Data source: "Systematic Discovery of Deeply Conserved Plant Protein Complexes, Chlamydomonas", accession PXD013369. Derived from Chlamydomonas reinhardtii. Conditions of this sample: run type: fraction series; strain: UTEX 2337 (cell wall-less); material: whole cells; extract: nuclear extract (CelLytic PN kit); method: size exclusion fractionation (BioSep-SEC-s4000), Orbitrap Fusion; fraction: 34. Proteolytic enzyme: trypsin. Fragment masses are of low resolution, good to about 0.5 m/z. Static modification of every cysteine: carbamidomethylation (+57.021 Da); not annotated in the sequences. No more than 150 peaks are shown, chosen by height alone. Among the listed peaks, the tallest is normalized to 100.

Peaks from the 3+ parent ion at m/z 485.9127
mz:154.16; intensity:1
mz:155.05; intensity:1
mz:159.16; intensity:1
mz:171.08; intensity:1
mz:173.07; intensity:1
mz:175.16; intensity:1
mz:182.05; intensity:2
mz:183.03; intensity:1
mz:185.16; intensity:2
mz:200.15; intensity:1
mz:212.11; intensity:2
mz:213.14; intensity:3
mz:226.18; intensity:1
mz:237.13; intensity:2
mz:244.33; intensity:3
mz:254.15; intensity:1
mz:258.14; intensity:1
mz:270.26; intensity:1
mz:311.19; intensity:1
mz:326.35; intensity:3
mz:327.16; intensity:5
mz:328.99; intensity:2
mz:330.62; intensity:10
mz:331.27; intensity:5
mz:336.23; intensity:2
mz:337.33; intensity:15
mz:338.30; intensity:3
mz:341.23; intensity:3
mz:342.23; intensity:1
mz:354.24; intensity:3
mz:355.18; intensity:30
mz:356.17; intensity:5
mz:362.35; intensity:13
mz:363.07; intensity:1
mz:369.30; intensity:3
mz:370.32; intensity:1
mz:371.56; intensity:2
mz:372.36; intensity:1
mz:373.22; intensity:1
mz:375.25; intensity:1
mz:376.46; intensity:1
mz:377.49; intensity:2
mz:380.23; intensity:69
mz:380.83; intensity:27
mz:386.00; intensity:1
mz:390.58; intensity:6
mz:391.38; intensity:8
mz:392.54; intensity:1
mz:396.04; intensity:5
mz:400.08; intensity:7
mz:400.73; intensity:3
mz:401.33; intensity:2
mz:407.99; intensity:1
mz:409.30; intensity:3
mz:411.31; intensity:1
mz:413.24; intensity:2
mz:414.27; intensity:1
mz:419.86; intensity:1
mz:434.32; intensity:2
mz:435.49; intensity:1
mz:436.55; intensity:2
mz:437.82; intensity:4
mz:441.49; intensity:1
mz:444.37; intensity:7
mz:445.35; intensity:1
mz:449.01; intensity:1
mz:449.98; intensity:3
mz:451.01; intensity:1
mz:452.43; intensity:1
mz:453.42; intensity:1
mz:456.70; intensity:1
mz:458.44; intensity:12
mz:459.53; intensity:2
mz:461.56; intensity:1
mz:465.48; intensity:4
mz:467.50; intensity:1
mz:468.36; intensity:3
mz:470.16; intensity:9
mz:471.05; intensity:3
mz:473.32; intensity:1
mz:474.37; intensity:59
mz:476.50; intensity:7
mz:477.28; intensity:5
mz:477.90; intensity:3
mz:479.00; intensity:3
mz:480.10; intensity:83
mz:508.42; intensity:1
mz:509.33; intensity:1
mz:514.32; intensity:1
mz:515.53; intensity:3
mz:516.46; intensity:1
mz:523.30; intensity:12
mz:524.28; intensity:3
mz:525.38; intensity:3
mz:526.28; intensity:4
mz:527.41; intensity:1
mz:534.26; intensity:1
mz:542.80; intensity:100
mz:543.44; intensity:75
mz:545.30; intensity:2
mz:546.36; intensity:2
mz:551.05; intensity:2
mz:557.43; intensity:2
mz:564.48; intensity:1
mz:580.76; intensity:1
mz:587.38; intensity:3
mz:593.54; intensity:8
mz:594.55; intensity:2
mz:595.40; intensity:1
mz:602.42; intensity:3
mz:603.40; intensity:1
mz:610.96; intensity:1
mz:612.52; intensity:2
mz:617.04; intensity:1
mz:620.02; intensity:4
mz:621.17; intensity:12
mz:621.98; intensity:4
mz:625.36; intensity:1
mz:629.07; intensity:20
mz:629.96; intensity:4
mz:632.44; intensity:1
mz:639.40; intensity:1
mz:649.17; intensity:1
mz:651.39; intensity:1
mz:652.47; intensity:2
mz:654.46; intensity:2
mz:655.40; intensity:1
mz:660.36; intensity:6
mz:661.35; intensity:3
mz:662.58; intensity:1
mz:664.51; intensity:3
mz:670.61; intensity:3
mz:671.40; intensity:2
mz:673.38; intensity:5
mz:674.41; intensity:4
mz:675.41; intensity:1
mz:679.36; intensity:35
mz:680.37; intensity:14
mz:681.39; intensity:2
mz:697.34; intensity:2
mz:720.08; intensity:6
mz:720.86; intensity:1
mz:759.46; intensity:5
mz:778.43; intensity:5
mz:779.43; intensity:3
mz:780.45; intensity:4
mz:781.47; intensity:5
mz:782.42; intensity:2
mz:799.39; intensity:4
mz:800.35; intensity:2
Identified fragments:
| m/z | ion |
|---|---|
| 409.30 | y3 |
| 523.30 | y4 |
| 660.36 | y5 |
| 330.62 | y5^2 |
| 759.46 | y6 |
| 380.23 | y6^2 |
| 542.80 | y9^2 |
| 362.35 | y9^3 |
| 629.07 | y11^2 |
| 355.18 | b4-NH3 |
| 679.36 | b7-H2O |
| 458.44 | b9-H2O^2 |
| 480.10 | parent-H2O^3 |
| 356.17 | b4-NH3 M+1 |
| 661.35 | y5 M+1 |
| 680.37 | b7-H2O M+1 |
Best candidate: QAATPLDVHNAYR, probability 0.99
Calculated mass: 1454.7266 Da; Cleavages seen: 6 of 12; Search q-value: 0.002; From protein: Uncharacterized protein (CHLRE_16g675188v5, A0A2K3CVT3)